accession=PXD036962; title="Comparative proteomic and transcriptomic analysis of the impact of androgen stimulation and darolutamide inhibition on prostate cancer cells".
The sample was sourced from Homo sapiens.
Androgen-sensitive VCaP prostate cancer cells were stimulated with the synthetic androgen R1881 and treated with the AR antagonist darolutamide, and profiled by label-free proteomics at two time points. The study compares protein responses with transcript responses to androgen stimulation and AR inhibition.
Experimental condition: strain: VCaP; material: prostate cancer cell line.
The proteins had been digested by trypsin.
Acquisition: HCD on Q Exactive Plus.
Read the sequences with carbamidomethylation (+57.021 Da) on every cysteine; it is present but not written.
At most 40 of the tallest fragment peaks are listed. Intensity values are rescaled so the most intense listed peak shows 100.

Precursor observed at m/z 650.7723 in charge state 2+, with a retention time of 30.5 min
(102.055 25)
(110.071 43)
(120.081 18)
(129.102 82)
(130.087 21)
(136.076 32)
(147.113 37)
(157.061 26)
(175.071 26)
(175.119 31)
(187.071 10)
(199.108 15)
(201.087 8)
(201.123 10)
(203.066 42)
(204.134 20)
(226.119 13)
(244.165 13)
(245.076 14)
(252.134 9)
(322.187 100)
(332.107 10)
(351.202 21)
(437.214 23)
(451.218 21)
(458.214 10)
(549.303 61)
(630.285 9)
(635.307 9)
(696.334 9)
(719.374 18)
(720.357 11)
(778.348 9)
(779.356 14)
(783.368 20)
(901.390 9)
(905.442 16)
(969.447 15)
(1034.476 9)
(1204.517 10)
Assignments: 102.055 -> Imm-E, 120.081 -> Imm-F, 129.102 -> y1-18, 130.087 -> y1-17, 147.113 -> y1, 175.071 -> a2, 203.066 -> b2, 204.134 -> y2, 332.107 -> b3, 351.202 -> y3, 549.303 -> y5, 696.334 -> y6, 719.374 -> y7-64, 783.368 -> y7, 1034.476 -> y10-64
Candidates, best first:
1. SDEGESM(+15.99)PTFGK (very strong, 99%)
Modified residues: oxidation on M7
Error: +0.9 ppm
Bonds covered: 8 of 11
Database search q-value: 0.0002
Protein match: Cell surface hyaluronidase CEMIP2 (CEMIP2, Q9UHN6)
Location: 208-219
Protein's organism: Homo sapiens
Residues the ladder does not order: S1-D2, G4-E5, P8-T9